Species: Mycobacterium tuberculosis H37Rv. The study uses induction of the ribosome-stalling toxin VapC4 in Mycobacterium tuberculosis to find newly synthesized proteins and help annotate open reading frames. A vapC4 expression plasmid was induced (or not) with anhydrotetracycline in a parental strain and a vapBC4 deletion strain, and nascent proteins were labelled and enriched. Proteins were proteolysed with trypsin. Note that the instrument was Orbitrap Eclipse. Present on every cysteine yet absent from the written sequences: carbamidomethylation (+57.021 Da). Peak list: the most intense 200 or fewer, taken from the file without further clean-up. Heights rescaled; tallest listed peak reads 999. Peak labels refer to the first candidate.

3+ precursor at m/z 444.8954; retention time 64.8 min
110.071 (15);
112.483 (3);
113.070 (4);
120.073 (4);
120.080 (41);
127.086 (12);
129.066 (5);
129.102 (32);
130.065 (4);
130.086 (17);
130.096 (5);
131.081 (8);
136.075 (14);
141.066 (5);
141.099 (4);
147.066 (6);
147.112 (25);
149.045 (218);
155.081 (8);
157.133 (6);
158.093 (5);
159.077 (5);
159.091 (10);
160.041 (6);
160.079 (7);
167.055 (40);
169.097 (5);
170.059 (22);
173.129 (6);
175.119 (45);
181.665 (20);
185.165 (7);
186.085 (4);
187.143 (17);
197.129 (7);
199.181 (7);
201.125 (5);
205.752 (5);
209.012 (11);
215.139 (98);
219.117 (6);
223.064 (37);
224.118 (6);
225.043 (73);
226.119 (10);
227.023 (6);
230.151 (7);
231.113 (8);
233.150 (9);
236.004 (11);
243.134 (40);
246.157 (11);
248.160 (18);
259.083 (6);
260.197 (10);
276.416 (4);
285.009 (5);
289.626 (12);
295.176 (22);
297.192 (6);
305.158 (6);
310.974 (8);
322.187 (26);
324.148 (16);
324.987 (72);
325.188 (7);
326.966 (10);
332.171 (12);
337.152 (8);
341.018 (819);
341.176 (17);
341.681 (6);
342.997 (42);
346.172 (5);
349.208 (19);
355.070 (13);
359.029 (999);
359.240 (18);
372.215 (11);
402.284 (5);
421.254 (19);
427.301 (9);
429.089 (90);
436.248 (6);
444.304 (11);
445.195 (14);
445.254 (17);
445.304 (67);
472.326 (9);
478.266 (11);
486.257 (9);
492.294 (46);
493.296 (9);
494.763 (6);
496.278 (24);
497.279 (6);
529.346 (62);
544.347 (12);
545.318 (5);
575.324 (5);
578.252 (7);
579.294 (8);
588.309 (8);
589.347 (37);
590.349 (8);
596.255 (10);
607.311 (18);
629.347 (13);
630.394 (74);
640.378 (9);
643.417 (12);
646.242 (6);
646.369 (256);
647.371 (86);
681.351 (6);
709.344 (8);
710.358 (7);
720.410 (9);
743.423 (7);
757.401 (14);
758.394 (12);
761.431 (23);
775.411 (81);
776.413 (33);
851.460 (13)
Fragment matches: 147.112 -> y1 +K; 248.160 -> y2 +T; 349.208 -> y3 +T; 496.278 -> y4 +F; 851.460 -> y8; 494.763 -> y9 2+ +H; 159.077 -> b2 +GT; 596.255 -> b6; 709.344 -> b7 +L; 129.102 -> y1-H2O; 130.086 -> y1-NH3; 230.151 -> y2-H2O; 478.266 -> y4-H2O; 607.311 -> y5-NH3; 579.294 -> y10-NH3 2+; 141.066 -> b2-H2O; 289.626 -> b6-H2O 2+; 346.172 -> b7-H2O 2+; 131.081 -> a2; 110.071 -> imm H; 120.080 -> imm F; 159.091 -> imm W; 497.279 -> y4 M+1
Peptide matches:
1) GTWHGGLQFTTK (0.90)
Elemental formula: C61H89N17O17
Calculated monoisotopic mass: 1331.6622 Da
Intensity explained: 7%
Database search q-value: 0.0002
Protein: 3-methyl-2-oxobutanoate dehydrogenase subunit alpha (bkdA, P9WIS3)
Position in protein: 122-133
Species: Mycobacterium tuberculosis
Further peaks fit a co-eluting peptide: LEGPAVFR, charge 2, m/z 444.75; its peaks: 175.119 -> y1; 243.134 -> b2; 322.187 -> y2; 421.254 -> y3; 492.294 -> y4; 589.347 -> y5; 646.369 -> y6; 775.411 -> y7